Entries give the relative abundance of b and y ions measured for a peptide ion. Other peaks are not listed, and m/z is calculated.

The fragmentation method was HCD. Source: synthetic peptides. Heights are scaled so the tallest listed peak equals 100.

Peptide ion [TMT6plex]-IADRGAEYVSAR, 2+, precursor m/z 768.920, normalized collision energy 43
175.119 100 y1
246.156 8 y2
333.188 6 y3
343.254 20 b1
414.291 10 b2
432.257 4 y4
471.764 17 b7^2
504.765 16 y9^2
529.318 28 b3
553.296 10 b8^2
595.320 16 y5
597.797 2 y11^2
602.830 5 b9^2
646.346 5 b10^2
681.864 3 b11^2
685.419 3 b4
795.400 3 y7
852.421 16 y8
942.521 6 b7
1008.522 2 y9
1105.584 3 b8
1204.652 1 b9
1291.684 1 b10

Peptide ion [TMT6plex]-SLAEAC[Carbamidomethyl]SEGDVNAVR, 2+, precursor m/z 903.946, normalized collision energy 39
175.119 47 y1
274.187 6 y2
317.202 55 b1
345.224 8 y3
430.286 42 b2
459.267 9 y4
501.323 38 b3
558.336 100 y5
630.366 48 b4
701.403 29 b5
730.384 22 y7
859.427 4 y8
861.434 22 b6
946.459 11 y9
948.466 11 b7
1077.508 9 b8
1106.490 12 y10
1134.530 4 b9
1177.527 27 y11
1249.557 34 b10
1306.569 13 y12
1348.625 5 b11
1377.606 18 y13
1462.668 5 b12
1490.690 9 y14
1533.705 2 b13

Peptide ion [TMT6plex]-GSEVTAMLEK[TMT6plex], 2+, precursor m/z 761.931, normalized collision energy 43
287.192 25 b1
374.224 29 b2
376.276 67 y1
503.266 100 b3
505.318 28 y2
602.335 39 b4
618.402 22 y3
703.382 42 b5
749.443 15 y4
774.419 53 b6
820.480 12 y5
905.460 29 b7
921.528 13 y6
1018.544 10 b8
1020.596 5 y7
1147.587 7 b9
1149.639 1 y8
1236.671 1 y9

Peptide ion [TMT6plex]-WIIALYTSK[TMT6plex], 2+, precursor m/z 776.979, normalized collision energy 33
376.276 45 y1
416.250 100 b1
463.308 38 y2
529.334 96 b2
564.355 50 y3
642.418 74 b3
713.455 79 b4
727.419 77 y4
826.539 56 b5
840.503 48 y5
911.540 86 y6
989.602 24 b6
1024.624 76 y7
1090.650 8 b7
1137.708 41 y8

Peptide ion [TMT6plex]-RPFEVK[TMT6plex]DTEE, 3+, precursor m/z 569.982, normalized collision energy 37
148.060 50 y1
193.639 37 b1^2
277.103 12 y2
380.221 100 b4^2
386.271 62 b1
608.384 12 b6^2
665.898 50 b7^2
716.422 12 b8^2
759.435 37 b4
780.943 12 b9^2
850.436 50 y5
858.503 12 b5
949.504 25 y6
1322.668 12 y9

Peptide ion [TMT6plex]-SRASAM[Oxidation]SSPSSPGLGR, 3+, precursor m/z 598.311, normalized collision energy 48
175.119 77 y1
232.140 20 y2
237.155 31 b2^2
250.153 18 y5^2
272.674 11 b3^2
316.190 14 b4^2
317.202 14 b1
345.224 11 y3
351.708 18 b5^2
385.711 7 y8^2
402.246 36 y4
425.226 8 b6^2
468.742 4 b7^2
473.303 5 b2
499.299 100 y5
512.258 7 b8^2
544.340 3 b3
586.331 42 y6
604.301 4 b10^2
631.372 6 b4
647.817 3 b11^2
673.363 52 y7
702.410 9 b5
770.416 63 y8
857.448 21 y9
944.480 14 y10

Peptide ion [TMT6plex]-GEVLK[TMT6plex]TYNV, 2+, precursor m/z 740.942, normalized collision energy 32
232.129 5 y2
287.192 9 b1
416.234 32 b2
493.326 40 b5^2
515.303 21 b3
543.850 44 b6^2
625.381 71 b7^2
628.387 21 b4
682.403 100 b8^2
853.498 15 y5
966.582 13 y6
985.645 4 b5
1065.651 11 y7
1086.692 2 b6
1194.693 4 y8

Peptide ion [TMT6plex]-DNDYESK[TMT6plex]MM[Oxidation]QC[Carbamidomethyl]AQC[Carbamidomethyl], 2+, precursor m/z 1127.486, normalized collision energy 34
179.048 7 y1
307.107 8 y2
345.197 37 b1
378.144 3 y3
459.240 11 b2
538.175 5 y4
574.267 100 b3
655.835 28 b7^2
666.233 2 y5
721.355 29 b8^2
737.330 13 b4
794.873 6 b9^2
858.902 7 b10^2
866.373 27 b5
938.918 12 b11^2
953.405 8 b6
974.436 7 b12^2
1038.465 10 b13^2
1310.663 10 b7
1441.703 7 b8